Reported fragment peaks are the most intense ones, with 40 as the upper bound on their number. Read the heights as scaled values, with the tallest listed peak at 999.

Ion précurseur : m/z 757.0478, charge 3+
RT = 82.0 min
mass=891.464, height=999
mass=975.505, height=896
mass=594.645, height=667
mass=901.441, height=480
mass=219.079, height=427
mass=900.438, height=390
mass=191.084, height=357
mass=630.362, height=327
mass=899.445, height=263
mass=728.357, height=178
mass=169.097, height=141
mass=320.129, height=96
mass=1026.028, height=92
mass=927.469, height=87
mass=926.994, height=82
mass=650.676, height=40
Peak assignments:
- y17^2+, 891.464
- y19^2+, 975.505
- b2, 219.079
- a2, 191.084
- y6, 630.362
- y7-NH3, 728.357
- internal PA, 169.097
- b3, 320.129
- y20^2+, 1026.028
- y18^2+, 926.994
- y19^3+, 650.676
Proposed peptide: SMTPAPAEASAPKREDPAMLAK
Probability correct: 60%
Lower-ranked matches: something else, 40%

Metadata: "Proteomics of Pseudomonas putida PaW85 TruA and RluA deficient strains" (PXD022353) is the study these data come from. Organism(s): Pseudomonas putida KT2440. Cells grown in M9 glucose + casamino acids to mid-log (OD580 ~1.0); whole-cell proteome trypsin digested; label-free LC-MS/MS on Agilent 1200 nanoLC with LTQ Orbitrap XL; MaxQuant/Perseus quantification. Conditions of this sample: strain: PaW85 (KT2440 isogenic); material: whole cells; genotype: rluA deletion; medium: M9 glucose + casamino acids; time: mid-log phase. Enzyme used for proteolysis: trypsin. Mass spectrometer: LTQ Orbitrap XL.